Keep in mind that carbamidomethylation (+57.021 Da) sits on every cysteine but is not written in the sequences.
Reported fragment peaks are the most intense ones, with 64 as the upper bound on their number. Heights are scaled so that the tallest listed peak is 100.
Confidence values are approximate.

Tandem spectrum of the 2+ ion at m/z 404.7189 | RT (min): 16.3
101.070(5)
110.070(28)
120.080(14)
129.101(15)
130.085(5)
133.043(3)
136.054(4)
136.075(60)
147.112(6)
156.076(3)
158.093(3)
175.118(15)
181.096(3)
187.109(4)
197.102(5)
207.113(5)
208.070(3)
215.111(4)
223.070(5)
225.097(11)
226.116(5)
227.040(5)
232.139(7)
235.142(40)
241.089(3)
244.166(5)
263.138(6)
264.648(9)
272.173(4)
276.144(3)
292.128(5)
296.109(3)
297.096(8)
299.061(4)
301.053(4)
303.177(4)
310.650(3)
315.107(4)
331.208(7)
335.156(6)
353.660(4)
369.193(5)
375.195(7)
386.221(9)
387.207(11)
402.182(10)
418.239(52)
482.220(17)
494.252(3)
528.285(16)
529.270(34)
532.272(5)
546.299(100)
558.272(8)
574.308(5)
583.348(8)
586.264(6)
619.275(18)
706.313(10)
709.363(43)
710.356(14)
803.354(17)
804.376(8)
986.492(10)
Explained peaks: 175.118 -> y1, 232.139 -> y2, 331.208 -> y3, 418.239 -> y4, 546.299 -> y5, 709.363 -> y6, 263.138 -> b2, 158.093 -> y1-NH3, 215.111 -> y2-NH3, 528.285 -> y5-H2O, 529.270 -> y5-NH3, 264.648 -> y5-H2O²⁺, 235.142 -> a2, 187.109 -> int. SV, 292.128 -> int. YQ, 101.070 -> imm Q, 136.075 -> imm Y
Best candidate: VYQSVGR (prob. 99%)
Formula: C35H57N11O11
Calculated monoisotopic mass: 807.4239 Da
Error: -0.8 ppm
Intensity explained: 54%
Bonds covered: 6 of 6
Protein match: GEO07746p1 (Pfdn1, Q9VMH8)
Location: 59-65
Precursor neutral mass: 807.423 Da
Order taken from the database: none

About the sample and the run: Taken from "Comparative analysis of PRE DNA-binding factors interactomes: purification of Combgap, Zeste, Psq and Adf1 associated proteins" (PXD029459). Species of origin: Drosophila melanogaster. Conditions of this sample: strain: S2 cells; material: nuclear extract; extract: immunoprecipitation eluate. Protease used: trypsin. Instrument used: Orbitrap Fusion Lumos.